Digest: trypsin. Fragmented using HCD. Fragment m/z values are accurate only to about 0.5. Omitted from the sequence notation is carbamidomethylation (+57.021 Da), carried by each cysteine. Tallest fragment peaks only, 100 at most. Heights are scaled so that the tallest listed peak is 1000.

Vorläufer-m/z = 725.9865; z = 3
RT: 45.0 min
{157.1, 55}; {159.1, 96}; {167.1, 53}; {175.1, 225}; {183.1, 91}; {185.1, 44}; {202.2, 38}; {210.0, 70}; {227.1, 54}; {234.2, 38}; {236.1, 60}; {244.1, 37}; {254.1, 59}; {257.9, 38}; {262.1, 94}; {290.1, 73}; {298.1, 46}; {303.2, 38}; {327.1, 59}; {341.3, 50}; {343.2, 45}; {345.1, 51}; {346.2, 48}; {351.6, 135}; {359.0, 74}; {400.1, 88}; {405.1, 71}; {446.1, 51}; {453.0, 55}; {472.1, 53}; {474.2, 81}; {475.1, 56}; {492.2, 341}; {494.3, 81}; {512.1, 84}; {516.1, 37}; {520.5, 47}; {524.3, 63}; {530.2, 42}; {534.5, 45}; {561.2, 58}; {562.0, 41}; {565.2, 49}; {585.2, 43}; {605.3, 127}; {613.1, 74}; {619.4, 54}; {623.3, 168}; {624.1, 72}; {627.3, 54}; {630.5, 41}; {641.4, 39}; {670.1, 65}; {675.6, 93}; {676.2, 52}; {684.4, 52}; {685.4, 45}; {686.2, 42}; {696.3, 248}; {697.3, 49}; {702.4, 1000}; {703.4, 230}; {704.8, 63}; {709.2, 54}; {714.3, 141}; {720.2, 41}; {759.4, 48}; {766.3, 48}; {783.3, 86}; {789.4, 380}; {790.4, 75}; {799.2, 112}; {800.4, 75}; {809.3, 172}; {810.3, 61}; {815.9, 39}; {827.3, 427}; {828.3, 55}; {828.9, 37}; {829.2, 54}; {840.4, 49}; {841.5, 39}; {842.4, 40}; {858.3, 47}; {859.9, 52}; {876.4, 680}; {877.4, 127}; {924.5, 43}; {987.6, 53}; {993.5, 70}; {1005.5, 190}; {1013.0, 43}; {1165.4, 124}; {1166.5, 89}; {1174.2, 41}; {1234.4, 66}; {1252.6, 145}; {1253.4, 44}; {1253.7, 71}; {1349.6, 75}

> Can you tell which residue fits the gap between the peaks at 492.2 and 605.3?
It works out to 113.1, which fits leucine or isoleucine (L/I) (residue mass 113.1).

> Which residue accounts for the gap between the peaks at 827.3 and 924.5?
Peak-to-peak difference 97.2; matches proline (P), residue mass 97.1.

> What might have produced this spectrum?
WEHCTIPSCESSPLSTER
ID confidence: secure, 99%

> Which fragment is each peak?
{"175.1": "y1", "405.1": "y3", "492.2": "y4", "605.3": "y5", "702.4": "y6", "351.6": "y6(2+)", "789.4": "y7", "876.4": "y8", "1005.5": "y9", "1165.4": "y10", "1252.6": "y11", "1349.6": "y12", "675.6": "y12(2+)", "613.1": "b4", "714.3": "b5", "827.3": "b6", "924.5": "b7", "157.1": "y1-H2O", "474.2": "y4-H2O", "684.4": "y6-H2O", "494.3": "y9-H2O(2+)", "696.3": "b5-H2O", "809.3": "b6-H2O", "159.1": "imm W", "697.3": "b5-H2O M+1", "703.4": "y6 M+1", "790.4": "y7 M+1", "810.3": "b6-H2O M+1", "828.3": "b6 M+1", "877.4": "y8 M+1", "1166.5": "y10 M+1"}

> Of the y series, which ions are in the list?
y1, y3, y4, y5, y6, y7, y8, y9, y10, y11 and y12.

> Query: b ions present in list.
b4, b5, b6 and b7.

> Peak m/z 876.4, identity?
m/z 876.4 is assigned as y8, that is, the last 8 residues (SSPLSTER), charge 1+.

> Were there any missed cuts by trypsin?
No missed sites.